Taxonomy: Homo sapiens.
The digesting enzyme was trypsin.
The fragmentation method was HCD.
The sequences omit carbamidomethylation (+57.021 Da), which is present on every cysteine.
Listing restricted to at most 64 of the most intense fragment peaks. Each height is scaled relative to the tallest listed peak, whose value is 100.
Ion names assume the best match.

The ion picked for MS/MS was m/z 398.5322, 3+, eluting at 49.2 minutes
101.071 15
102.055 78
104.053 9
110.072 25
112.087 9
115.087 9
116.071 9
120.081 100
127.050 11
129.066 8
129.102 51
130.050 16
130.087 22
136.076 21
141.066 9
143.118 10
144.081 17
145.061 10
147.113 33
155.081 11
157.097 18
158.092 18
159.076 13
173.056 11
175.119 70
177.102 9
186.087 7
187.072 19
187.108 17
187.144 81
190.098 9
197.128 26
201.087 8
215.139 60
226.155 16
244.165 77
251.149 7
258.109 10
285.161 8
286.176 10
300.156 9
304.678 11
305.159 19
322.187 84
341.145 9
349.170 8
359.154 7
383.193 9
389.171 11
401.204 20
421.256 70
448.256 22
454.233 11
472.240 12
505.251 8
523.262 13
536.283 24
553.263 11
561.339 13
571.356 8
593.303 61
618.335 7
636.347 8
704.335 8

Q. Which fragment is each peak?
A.
102.055	immonium E
112.087	immonium R-NH3
120.081	immonium F
145.061	int(GD-CO)
158.092	y1-NH3+
159.076	int(AD-CO)
173.056	int(GD)
175.119	y1+
187.072	int(AD)
187.144	a2+
197.128	b2-H2O+
201.087	int(AE)
215.139	b2+
258.109	int(ADA)
286.176	b3+
300.156	int(LAD)
305.159	y2-NH3+
322.187	y2+
383.193	b4-H2O+
401.204	b4+
421.256	y3+
454.233	b5-H2O+
472.240	b5+
536.283	y4+
593.303	y5+
704.335	y6-H2O+

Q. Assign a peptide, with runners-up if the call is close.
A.
1) TLADAEGDVFR (confident, 99%)

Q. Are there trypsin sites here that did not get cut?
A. No missed sites.

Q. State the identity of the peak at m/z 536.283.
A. m/z 536.283 is labelled y4+, which refers to the last 4 residues (DVFR), charge 1+.